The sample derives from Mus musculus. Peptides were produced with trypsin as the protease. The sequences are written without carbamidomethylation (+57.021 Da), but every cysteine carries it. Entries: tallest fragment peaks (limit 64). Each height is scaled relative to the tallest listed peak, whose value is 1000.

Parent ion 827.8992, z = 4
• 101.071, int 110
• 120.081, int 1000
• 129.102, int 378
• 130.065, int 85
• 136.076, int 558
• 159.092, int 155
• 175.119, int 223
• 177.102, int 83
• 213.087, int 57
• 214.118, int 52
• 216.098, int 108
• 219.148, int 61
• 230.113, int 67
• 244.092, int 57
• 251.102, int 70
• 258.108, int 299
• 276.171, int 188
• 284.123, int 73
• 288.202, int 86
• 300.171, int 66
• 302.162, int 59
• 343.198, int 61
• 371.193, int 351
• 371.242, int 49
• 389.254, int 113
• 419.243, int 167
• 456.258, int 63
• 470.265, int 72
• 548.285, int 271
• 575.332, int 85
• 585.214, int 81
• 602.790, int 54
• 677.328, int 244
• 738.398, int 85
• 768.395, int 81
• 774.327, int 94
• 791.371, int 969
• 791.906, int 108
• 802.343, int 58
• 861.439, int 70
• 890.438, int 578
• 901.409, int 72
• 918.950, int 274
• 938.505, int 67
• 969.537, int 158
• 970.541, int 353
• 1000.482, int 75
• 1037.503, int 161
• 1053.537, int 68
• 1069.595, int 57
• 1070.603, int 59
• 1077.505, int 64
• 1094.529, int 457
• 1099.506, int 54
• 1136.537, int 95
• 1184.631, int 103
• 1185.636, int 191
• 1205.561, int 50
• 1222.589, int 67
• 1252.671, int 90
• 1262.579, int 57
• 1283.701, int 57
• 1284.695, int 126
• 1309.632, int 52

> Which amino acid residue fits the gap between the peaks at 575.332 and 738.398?
Taking the difference yields 163.066, in agreement with tyrosine (Y), residue mass 163.063.

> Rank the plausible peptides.
FKLWYTVDKAPDAWDYSQGFVNEEMIR - very high

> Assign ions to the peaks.
101.07 is Imm-Q, 120.08 is Imm-F, 136.08 is Imm-Y, 159.09 is Imm-W, 175.12 is y1, 213.09 is PD internal, 214.12 is VN internal, 216.10 is SQ internal, 244.09 is NE internal, 251.10 is YS internal, 276.17 is b2, 284.12 is APD internal, 288.20 is y2, 300.17 is LW internal, 343.20 is VDK internal, 371.24 is b3-H2O, 389.25 is b3, 419.24 is y3, 548.29 is y4, 575.33 is b4, 602.79 is y10-H2O++, 677.33 is y5, 738.40 is b5, 768.40 is b13++, 791.37 is y6, 861.44 is b14++, 890.44 is y7, 918.95 is b15++, 938.51 is b7, 1000.48 is b16++, 1037.50 is y8, 1053.54 is b8, 1077.51 is y9-NH3, 1094.53 is y9, 1099.51 is b18-NH3++, 1136.54 is b19++, 1205.56 is y10-NH3, 1222.59 is y10, 1252.67 is b10

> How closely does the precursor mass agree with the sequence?
Using the theoretical m/z of 827.8985, one obtains an error of +0.9 ppm.

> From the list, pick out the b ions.
b2, b3, b4, b5, b7, b8, b10, b13, b14, b15, b16 and b19.

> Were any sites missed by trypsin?
Yes; the enzyme missed 2, after K2 and K9.

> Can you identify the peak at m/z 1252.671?
At m/z 1252.671 the ion is b10, which denotes the first 10 residues (FKLWYTVDKA), charge 1+.